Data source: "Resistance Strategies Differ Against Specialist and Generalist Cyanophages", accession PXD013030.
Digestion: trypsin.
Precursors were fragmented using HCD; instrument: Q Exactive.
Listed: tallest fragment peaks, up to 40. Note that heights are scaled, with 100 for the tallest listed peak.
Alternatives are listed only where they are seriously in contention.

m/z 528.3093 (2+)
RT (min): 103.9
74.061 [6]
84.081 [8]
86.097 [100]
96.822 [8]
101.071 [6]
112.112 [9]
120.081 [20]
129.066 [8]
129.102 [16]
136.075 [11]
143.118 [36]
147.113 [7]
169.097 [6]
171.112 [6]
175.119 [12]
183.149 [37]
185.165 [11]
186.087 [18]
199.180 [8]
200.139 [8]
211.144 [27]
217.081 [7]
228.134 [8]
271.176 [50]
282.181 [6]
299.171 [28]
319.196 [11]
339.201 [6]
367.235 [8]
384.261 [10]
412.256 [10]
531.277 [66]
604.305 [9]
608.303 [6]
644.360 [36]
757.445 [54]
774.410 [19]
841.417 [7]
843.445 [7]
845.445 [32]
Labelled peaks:
- Imm-T, 74.061
- Imm-K-NH3, 84.081
- Imm-L/I, 86.097
- a2, 101.071
- b2, 129.066
- y1-H2O, 129.102
- internal GI-CO, 143.118
- y1, 147.113
- internal GI, 171.112
- internal LP-CO, 183.149
- b3, 186.087
- y2-H2O, 200.139
- internal LP, 211.144
- internal DT, 217.081
- internal GGI, 228.134
- a4, 271.176
- b4, 299.171
- y3, 319.196
- a5, 384.261
- b5, 412.256
- y5, 531.277
- y6, 644.360
- y7, 757.445
Leading candidate: AGGILLPDTAK (near certain, 99%)
Bond coverage: 7 of 10 | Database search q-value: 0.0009 | Observed mass: 1054.604 Da | Cleavage: one end was not made by the enzyme | Residues whose order the peaks leave open: A1-G2, P7-D8, T9-A10